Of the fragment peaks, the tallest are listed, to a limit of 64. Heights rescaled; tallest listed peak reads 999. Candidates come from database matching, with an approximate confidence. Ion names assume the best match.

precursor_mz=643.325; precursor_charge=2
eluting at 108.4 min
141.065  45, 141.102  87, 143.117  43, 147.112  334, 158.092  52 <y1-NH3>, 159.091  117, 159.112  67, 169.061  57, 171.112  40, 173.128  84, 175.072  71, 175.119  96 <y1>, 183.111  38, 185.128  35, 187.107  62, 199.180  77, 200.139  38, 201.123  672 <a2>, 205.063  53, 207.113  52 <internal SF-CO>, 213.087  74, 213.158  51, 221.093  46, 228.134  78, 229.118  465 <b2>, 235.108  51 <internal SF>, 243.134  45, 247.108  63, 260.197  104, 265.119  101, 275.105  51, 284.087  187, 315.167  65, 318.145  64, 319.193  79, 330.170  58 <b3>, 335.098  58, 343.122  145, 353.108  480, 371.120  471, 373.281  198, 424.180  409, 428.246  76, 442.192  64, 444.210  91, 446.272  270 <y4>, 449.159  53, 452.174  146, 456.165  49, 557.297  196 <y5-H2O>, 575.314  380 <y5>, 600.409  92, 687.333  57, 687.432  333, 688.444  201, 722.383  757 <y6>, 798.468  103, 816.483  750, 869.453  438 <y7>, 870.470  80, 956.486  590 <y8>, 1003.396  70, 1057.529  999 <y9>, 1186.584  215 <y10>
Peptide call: VETSFFEASLR [almost certain, 99%]
Molecular formula: C58H88N14O19 | Theoretical neutral mass: 1284.6350 Da | Explained intensity: 46% | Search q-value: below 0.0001 | Taxon: Bdellovibrio bacteriovorus | Observed mass: 1284.635 Da

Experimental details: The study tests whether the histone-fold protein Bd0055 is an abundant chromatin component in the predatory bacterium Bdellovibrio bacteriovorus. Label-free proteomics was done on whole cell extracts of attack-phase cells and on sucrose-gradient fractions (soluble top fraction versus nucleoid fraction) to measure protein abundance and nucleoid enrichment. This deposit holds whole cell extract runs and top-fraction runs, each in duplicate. The enzyme used for digestion was trypsin. Dissociation method: HCD.